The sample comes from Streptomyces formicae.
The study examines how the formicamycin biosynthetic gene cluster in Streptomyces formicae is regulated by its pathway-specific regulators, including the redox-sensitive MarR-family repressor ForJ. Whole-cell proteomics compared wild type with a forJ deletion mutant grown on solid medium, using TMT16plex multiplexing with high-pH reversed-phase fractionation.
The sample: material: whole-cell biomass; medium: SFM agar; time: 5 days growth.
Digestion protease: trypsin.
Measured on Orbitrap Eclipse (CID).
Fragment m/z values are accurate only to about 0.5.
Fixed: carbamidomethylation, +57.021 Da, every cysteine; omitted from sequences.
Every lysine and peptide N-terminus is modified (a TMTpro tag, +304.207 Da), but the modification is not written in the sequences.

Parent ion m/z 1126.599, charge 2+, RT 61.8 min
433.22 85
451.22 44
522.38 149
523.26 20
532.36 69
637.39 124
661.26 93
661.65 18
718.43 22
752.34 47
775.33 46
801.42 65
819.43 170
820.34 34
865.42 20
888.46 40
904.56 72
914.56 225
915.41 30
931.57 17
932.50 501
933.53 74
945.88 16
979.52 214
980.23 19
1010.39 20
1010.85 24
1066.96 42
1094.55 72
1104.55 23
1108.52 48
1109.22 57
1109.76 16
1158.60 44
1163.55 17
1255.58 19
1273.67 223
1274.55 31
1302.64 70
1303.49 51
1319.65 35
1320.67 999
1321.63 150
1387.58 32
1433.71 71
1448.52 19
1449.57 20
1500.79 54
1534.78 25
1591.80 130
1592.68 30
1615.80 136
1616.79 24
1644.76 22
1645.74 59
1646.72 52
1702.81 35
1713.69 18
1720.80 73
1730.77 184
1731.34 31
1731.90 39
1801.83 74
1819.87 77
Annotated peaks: y_1 +K (451.22) | y_2 +A (522.38) | y_3 +D (637.39) | y_4 +D (752.34) | y_5 +L (865.42) | y_6 +N (979.52) | y_7 +D (1094.55) | y_9 +PE (1320.67) | y_10 +I (1433.71) | y_11 +T (1534.78) | y_12 +G (1591.80) | y_13 +E (1720.80) | y_14 +V (1819.87) | b_1 +Q (433.22) | b_2 +V (532.36) | b_4 +EG (718.43) | b_5 +T (819.43) | b_6 +I (932.50) | b_8 +PE (1158.60) | b_9 +D (1273.67) | b_10 +N (1387.58) | b_11 +L (1500.79) | b_12 +D (1615.80) | b_13 +D (1730.77) | b_14 +A (1801.83) | y_9-H2O (1302.64) | b_5-H2O (801.42) | b_6-H2O (914.56) | b_9-H2O (1255.58) | a_6 (904.56) | b_3 or y_9++ (661.26) | y_2 iso1 (523.26) | b_5 iso1 (820.34) | b_6 iso1 (933.53) | b_9 iso1 (1274.55) | y_9-H2O iso1 (1303.49) | y_9 iso1 (1321.63) | y_12 iso1 (1592.68) | b_12 iso1 (1616.79)
Best candidate: QVEGTIPEDNLDDAK 99%
Mods: only the fixed ones; Monoisotopic mass: 2251.1829 Da; Matched intensity: 86%; Cleavages seen: 13 of 14; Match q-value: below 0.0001; Observed mass: 2251.183 Da